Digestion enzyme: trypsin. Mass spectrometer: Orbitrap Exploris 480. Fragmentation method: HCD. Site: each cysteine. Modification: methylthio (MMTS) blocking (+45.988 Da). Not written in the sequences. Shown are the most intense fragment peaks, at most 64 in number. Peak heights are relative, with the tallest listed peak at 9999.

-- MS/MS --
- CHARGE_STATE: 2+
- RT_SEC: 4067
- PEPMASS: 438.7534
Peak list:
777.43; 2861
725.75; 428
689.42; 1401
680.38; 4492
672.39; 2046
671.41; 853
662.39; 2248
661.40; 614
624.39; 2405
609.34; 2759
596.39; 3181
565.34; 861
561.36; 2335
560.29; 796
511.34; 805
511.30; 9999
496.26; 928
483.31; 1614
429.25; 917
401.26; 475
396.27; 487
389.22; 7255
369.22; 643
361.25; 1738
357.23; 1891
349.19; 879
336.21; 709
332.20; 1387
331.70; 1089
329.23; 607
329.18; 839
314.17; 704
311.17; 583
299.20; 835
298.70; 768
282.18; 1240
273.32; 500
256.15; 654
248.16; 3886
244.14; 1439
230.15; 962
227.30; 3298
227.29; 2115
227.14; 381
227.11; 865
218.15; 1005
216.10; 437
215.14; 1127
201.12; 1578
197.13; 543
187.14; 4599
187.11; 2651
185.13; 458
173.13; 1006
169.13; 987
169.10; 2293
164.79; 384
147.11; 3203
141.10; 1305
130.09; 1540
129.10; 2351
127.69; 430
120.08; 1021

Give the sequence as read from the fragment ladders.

Precursor neutral mass is 875.492 Da (m/z 438.7534, charge state 2+).

y ladder (C-terminus first), start = water + proton (19.018):
y1 147.11: +128.09 = K
y2 218.15: +71.04 = A
y3 349.19: +131.04 = M
y4 496.26: +147.07 = F
y5 609.34: +113.08 = L/I
y6 680.38: +71.04 = A
y7 777.43: +97.05 = P
From the final y ion to the whole peptide (MH+): 99.07 = V

Peptide: VPALFMAK | calculated mass: 875.494 Da. The ladders do not distinguish L from I.

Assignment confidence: 99%
Fragment ions: 389.22 y(7)^2; 680.38 y(6); 147.11 y(1); 777.43 y(7); 609.34 y(5); 129.10 y(1)-H2O; 201.12 y(2)-NH3; 130.09 y(1)-NH3; 332.20 ALF internal; 282.18 PAL internal; 120.08 F immonium; 218.15 y(2); 169.13 a(2); 496.26 y(4); 429.25 PALF internal; 349.19 y(3); 560.29 PALFM internal; 197.13 b(2)